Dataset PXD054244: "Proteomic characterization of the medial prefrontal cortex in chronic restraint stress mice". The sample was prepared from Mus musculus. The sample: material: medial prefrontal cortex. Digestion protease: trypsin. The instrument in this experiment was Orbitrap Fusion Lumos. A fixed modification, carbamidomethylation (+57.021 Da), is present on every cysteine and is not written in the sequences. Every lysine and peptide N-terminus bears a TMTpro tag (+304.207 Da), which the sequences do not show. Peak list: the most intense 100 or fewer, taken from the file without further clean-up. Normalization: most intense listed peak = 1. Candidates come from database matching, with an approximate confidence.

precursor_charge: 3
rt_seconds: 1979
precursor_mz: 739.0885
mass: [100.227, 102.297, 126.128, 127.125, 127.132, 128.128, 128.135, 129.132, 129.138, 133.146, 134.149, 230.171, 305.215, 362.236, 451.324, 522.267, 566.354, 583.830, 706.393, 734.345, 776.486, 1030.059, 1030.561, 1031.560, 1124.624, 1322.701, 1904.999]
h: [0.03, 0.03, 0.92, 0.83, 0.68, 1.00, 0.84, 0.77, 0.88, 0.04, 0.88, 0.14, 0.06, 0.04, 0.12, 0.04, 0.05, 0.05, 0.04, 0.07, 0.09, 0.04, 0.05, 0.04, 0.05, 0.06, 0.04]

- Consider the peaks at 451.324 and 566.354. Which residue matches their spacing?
  The residue matching the gap of 115.030 is aspartate (D), residue mass 115.027.

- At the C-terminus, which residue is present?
  The residue is lysine (K).

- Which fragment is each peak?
  y1 +K 451.324, y2 +D 566.354, y4 +PL 776.486, b1 +G 362.236, b2 +C 522.267, b4 +PD 734.345, b5++ +K 583.830, whole tag 305.215, reporter 126.128, reporter 127.125, reporter 127.132, reporter 128.128, reporter 128.135, reporter 129.132, reporter 129.138, reporter 133.146, reporter 134.149

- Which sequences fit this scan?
    GCPDKLCPLDK	99%

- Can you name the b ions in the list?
  b1, b2, b4 and b5.

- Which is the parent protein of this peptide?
  Lysophosphatidic acid phosphatase type 6 (Acp6, Q8BP40), residues 379 to 389.

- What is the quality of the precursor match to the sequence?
  Taking 739.0847 as the calculated m/z, the error equals +5.2 ppm.